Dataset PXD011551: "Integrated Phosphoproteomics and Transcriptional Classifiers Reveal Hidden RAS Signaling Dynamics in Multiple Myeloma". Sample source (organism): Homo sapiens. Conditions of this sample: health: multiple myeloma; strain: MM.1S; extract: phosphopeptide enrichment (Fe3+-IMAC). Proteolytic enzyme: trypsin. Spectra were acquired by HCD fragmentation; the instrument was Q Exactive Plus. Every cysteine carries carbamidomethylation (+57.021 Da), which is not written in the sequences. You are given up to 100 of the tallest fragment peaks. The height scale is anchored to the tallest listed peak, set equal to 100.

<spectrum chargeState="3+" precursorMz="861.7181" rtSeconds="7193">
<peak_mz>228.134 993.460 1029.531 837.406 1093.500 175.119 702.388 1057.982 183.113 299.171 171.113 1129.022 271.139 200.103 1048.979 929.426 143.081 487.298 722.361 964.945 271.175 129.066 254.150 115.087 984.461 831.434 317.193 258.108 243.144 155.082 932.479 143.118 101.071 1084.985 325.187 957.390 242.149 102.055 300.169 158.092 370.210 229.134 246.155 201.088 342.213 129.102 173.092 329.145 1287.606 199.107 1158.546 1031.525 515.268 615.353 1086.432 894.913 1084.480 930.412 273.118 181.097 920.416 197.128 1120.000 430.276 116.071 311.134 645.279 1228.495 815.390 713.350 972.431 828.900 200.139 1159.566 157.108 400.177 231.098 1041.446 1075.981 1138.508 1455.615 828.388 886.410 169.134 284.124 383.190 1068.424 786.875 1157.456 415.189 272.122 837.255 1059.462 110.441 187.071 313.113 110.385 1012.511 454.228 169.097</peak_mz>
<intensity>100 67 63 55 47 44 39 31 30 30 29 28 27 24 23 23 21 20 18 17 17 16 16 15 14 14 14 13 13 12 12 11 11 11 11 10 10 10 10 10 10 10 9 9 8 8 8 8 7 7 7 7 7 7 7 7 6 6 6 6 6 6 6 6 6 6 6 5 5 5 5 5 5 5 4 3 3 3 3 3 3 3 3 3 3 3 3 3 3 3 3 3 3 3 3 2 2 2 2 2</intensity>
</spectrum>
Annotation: [(175.12, "y1 +R"), (246.16, "y2 +A"), (317.19, "y3 +A"), (430.28, "y4 +L"), (487.30, "y5 +G"), (615.35, "y6 +Q"), (702.39, "y7 +S"), (831.43, "y8 +E"), (932.48, "y9 +T"), (1029.53, "y10 +P"), (515.27, "y10^2"), (1287.61, "y12 +EE"), (722.36, "y13^2 +R"), (786.88, "y14^2 +E"), (837.41, "y15^2 +T"), (894.91, "y16^2 +D"), (129.07, "b2 +GA"), (228.13, "b3 +V"), (299.17, "b4 +A"), (370.21, "b5 +A"), (157.11, "y1-H2O"), (158.09, "y1-NH3"), (300.17, "y3-NH3"), (1012.51, "y10-NH3"), (713.35, "y13-H2O^2"), (828.90, "y15-NH3^2"), (886.41, "y16-NH3^2"), (929.43, "y17-H3PO4^2"), (964.95, "y18-H3PO4^2"), (993.46, "y19-H3PO4^2"), (1057.98, "y20-H3PO4^2"), (1093.50, "y21-H3PO4^2"), (1129.02, "y22-H3PO4^2"), (1041.45, "b12-H3PO4"), (1068.42, "b21-NH3^2"), (1084.48, "b22-H3PO4^2"), (1120.00, "b23-H3PO4^2"), (101.07, "a2"), (200.14, "a3"), (271.18, "a4"), (342.21, "a5"), (115.09, "internal-AA-CO"), (143.08, "internal-AA"), (143.12, "internal-AV-CO"), (171.11, "internal-AV"), (173.09, "internal-AE-CO"), (181.10, "internal-PT-H2O"), (187.07, "internal-EG"), (199.11, "internal-PT"), (201.09, "internal-AE"), (231.10, "internal-TE"), (242.15, "internal-AVA"), (258.11, "internal-AEG"), (272.12, "internal-AAE"), (273.12, "internal-SQG"), (329.15, "internal-AAEG"), (102.06, "immonium E"), (1084.99, "b22-H3PO4^2+i")]
Likeliest peptide: GAVAAEGAS(+79.97)DTEREEPTESQGLAAR with an M+1 precursor, 90%
Modified residues: phosphorylation on S9
Theoretical neutral mass: 2581.1293 Da
Intensity explained: 75%
Bonds covered: 19 of 24
Neutral mass: 2582.132 Da (M+1 peak)
Order not shown by the fragments: G1-A2, E6-S9